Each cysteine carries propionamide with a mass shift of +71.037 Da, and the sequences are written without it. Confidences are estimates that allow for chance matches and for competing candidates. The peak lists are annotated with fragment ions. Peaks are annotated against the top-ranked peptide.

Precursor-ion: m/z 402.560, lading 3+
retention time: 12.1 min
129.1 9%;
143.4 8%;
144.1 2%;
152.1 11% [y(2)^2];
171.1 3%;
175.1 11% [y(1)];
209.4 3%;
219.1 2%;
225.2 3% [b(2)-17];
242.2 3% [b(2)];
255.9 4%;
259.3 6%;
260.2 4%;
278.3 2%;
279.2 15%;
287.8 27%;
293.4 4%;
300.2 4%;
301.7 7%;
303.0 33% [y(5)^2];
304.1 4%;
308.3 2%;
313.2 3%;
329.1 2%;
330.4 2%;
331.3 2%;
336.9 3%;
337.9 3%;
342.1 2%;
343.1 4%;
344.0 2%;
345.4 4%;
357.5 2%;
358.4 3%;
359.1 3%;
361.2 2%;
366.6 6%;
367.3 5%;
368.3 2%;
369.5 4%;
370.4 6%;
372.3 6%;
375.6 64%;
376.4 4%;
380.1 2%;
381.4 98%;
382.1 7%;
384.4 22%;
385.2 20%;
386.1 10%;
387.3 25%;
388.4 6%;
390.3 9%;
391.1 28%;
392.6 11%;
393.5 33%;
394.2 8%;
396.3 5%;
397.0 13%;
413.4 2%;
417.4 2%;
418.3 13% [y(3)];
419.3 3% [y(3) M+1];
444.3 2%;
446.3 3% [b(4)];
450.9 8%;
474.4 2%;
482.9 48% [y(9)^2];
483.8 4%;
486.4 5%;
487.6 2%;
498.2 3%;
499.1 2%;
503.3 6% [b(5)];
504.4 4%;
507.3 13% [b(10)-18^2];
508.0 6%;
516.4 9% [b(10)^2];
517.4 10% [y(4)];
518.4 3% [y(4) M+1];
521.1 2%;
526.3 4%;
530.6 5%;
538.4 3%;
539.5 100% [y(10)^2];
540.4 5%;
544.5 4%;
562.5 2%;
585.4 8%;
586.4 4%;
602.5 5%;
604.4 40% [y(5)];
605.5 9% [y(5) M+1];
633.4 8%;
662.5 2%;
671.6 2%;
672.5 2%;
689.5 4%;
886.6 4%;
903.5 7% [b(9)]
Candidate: KLGM(ox)GVSVDKR
Assignment confidence: 99%
Not ruled out: none in contention
Observed mass: 1204.658 Da
Residues the ladder does not order: G3-M4

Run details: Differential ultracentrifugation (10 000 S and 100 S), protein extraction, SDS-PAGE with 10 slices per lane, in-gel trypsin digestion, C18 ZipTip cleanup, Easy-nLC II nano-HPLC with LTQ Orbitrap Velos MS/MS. Conditions of this sample: run type: fraction series; organism: Methanosaeta and Candidatus Velamenicoccus archaeovorus (enrichment culture); material: cells; medium: methanogenic medium with limonene as carbon source; fraction: gel slice 02. The digesting enzyme was trypsin. Instrument used: LTQ Orbitrap Velos. Fragmentation used: CID. Expect fragment mass errors of up to 0.5 m/z.